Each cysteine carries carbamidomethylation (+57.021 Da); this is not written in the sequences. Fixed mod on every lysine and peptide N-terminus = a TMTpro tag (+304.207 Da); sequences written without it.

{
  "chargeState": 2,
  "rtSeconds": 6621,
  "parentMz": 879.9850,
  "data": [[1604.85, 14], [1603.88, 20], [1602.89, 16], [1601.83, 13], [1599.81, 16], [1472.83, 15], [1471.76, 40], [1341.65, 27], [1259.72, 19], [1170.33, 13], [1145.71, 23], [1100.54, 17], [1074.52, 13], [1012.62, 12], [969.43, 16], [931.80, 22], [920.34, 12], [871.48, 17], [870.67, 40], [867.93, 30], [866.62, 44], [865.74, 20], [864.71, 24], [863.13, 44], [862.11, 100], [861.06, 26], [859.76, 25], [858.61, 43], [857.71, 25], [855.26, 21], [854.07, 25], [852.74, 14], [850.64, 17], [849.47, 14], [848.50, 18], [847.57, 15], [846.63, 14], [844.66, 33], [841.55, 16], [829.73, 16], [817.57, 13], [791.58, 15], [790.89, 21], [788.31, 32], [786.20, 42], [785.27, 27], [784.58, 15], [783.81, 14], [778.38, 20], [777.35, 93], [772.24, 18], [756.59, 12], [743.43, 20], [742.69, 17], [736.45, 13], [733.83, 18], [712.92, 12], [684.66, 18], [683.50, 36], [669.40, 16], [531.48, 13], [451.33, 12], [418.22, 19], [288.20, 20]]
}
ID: IIQEVEENPDLR
How sure: 0.99
Mods: only the fixed ones; Molecular formula: C70[13C]7H128N18[15N]2O26; Calculated monoisotopic mass: 1757.9484 Da; Error: +4.0 ppm; Bonds covered: 8 of 11; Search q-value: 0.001; Species: Homo sapiens; Precursor neutral mass: 1757.955 Da; Stretches of unproven order: V5-E6, P9-D10, L11-R12
Interpreted peaks: 288.20 (y2), 418.22 (b1), 531.48 (b2), 743.43 (y6), 788.31 (b4), 870.67 (precursor-18^2), 1100.54 (y9), 1145.71 (b7), 1259.72 (b8), 1341.65 (y11), 1471.76 (b10), 1472.83 (b10 M+1)

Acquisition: Sample origin: Homo sapiens. Sample conditions: strain: HEK293A; material: cells; extract: streptavidin pulldown of biotinylated proteins; multiplexed conditions: Galphaq(Q209L)-TurboID, Galphaq(wild type)-TurboID, TurboID-CaaX control. The digestion used trypsin. These are CID spectra acquired on Orbitrap Fusion. Fragment tolerance: 0.5 m/z.